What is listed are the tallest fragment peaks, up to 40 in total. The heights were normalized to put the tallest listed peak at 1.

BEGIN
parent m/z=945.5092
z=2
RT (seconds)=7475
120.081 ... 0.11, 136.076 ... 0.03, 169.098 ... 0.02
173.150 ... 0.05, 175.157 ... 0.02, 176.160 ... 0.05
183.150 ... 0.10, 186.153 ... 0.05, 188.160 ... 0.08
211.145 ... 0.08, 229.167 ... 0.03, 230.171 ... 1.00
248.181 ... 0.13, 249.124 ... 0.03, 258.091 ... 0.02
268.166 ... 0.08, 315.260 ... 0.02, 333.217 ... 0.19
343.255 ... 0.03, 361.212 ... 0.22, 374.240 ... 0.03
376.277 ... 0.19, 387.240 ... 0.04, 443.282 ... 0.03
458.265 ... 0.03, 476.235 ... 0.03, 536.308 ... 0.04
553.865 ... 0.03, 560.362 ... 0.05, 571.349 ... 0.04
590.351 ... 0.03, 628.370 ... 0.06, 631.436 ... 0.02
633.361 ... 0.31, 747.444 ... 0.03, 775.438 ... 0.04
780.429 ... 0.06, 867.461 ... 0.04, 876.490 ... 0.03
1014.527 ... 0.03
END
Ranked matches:
- [TMT6plex]-MPLGFTFSFPC[Carbamidomethyl]K[TMT6plex] - 99%
PTMs: a TMT 6/10/11-plex tag on the N-terminus, carbamidomethylation on C11 and a TMT 6/10/11-plex tag on K12
Precursor mass error: +2.8 ppm
Share of listed intensity explained: 71%
Protein match: Hexokinase-1 (Hk1, P17710)
Location: 652-663
Species: Mus musculus
Observed mass: 1889.004 Da
Peak labels:
230.171  cleaved tag
633.361  y3
361.212  b1
333.217  a1
376.277  y1
120.081  immonium F
268.166  int(PLG)
780.429  y4
628.370  b4
536.308  y2
867.461  y5
571.349  b3
775.438  b5
876.490  b6
458.265  b2
747.444  a5
1014.527  y6

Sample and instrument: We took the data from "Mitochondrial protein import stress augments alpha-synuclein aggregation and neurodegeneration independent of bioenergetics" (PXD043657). Derived from Mus musculus. Recorded for this sample: material: spinal cord, Triton X-100 insoluble fraction; extract: 0.5% Triton X-100 insoluble fraction. Digest: trypsin. For these measurements the instrument was Orbitrap Fusion Lumos.